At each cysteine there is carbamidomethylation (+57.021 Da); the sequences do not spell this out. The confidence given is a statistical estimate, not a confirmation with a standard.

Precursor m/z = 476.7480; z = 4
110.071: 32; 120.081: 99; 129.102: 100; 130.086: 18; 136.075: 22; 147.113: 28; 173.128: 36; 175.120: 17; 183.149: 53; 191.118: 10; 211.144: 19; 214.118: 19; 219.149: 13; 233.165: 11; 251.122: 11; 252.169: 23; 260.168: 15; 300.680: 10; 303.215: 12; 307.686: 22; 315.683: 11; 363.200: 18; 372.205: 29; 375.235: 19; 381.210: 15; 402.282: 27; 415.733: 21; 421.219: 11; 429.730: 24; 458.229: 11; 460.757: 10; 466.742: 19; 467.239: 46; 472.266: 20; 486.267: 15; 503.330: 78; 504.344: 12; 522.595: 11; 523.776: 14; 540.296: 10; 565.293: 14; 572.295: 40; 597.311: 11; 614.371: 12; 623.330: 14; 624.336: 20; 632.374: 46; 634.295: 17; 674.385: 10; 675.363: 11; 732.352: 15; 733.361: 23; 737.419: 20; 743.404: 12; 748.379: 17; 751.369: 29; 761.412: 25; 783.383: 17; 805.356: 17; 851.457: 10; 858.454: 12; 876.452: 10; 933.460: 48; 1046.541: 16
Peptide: PIKPM[+15.9949]QFLGDEETVRK (80%) / PIKP[+15.9949]MQFLGDEETVRK (5%)
Precursor neutral mass: 1902.963 Da
Fragment ions (best match): 147.113 -> y(1) | 303.215 -> y(2) | 402.282 -> y(3) | 503.330 -> y(4) | 252.169 -> y(4)++ | 632.374 -> y(5) | 761.412 -> y(6) | 381.210 -> y(6)++ | 876.452 -> y(7) | 933.460 -> y(8) | 467.239 -> y(8)++ | 1046.541 -> y(9) | 523.776 -> y(9)++ | 597.311 -> y(10)++ | 783.383 -> y(13)++ | 522.595 -> y(13)+++ | 565.293 -> y(14)+++ | 211.144 -> b(2) | 858.454 -> b(7) | 429.730 -> b(7)++ | 486.267 -> b(8)++ | 572.295 -> b(10)++ | 129.102 -> y(1)-H2O | 130.086 -> y(1)-NH3 | 614.371 -> y(5)-H2O | 307.686 -> y(5)-H2O++ | 743.404 -> y(6)-H2O | 372.205 -> y(6)-H2O++ | 458.229 -> y(8)-H2O++ | 421.219 -> b(7)-NH3++ | 183.149 -> a(2) | 460.757 -> parent-CH4SO++++ | 120.081 -> Imm-F

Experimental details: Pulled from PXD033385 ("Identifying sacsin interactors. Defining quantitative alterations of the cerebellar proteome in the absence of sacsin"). Species in the dataset: Homo sapiens and Mus musculus. Protein cleavage by trypsin. MS2 fragmentation method: HCD.